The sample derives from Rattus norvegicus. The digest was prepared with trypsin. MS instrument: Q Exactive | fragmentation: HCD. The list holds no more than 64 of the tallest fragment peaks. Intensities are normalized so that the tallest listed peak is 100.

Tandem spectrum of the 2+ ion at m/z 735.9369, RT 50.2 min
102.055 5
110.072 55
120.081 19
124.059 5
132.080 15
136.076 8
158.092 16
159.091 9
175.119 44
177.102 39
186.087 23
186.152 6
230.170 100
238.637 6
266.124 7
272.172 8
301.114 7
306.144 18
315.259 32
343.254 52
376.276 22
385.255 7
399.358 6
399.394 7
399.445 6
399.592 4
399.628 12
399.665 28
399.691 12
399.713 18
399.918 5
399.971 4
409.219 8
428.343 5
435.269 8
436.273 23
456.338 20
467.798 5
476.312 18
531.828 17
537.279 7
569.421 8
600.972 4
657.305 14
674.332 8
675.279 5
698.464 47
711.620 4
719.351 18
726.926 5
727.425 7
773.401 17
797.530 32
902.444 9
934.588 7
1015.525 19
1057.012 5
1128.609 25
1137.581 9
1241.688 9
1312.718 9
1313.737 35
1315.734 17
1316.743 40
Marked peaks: 102.055 = imm E, 110.072 = imm H, 120.081 = imm F, 158.092 = y1-NH3, 175.119 = y1, 230.170 = cleaved tag, 266.124 = internal-HQ, 315.259 = a1, 343.254 = b1, 409.219 = y3, 428.343 = a2, 456.338 = b2, 467.798 = b6(2+), 531.828 = b7(2+), 537.279 = y4, 569.421 = b3, 657.305 = y5-NH3, 674.332 = y5, 698.464 = b4, 726.926 = precursor-H2O(2+), 727.425 = precursor-NH3(2+), 773.401 = y6, 797.530 = b5, 902.444 = y7, 934.588 = b6, 1015.525 = y8, 1128.609 = y9
Putative peptide: [TMT6plex]-LILEVHQFSR, high
Modifications: a TMT 6/10/11-plex tag on the N-terminus; Precursor error: +2.4 ppm; Intensity explained: 55%; Species: Rattus norvegicus; Neutral mass: 1469.859 Da; Order not shown by the fragments: F8-S9